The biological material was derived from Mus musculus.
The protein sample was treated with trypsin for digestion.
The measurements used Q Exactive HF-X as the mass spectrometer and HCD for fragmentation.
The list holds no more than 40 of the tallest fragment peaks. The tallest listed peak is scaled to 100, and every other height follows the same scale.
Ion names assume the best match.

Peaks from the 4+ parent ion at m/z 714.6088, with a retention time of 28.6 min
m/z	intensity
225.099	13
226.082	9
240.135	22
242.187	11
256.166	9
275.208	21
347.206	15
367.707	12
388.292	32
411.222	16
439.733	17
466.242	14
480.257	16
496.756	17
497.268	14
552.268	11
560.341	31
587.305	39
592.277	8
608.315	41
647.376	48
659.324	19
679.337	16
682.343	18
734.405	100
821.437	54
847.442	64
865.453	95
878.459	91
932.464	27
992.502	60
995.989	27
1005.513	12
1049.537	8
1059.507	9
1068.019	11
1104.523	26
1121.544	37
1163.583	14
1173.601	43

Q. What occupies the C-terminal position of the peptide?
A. K, that is, lysine.

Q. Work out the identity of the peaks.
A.
225.099: int(SH)
242.187: int(LK)
256.166: b3
275.208: y2
367.707: y7 2+
388.292: y3
411.222: y8 2+
439.733: y9 2+
466.242: int(LSHQ)
480.257: b5
496.756: y10 2+
552.268: y11-H2O 2+
560.341: y5
608.315: b6
647.376: y6
734.405: y7
821.437: y8
847.442: b9-H2O
865.453: b9
878.459: y9
932.464: b18 2+
992.502: y10
995.989: y19 2+
1049.537: b11
1059.507: y21-NH3 2+
1068.019: y21 2+
1104.523: y11-NH3
1121.544: y11
1163.583: b12

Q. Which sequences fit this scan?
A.
#1 AALSHQLGSPSNKDSLQENGSSSGDLKK	near certain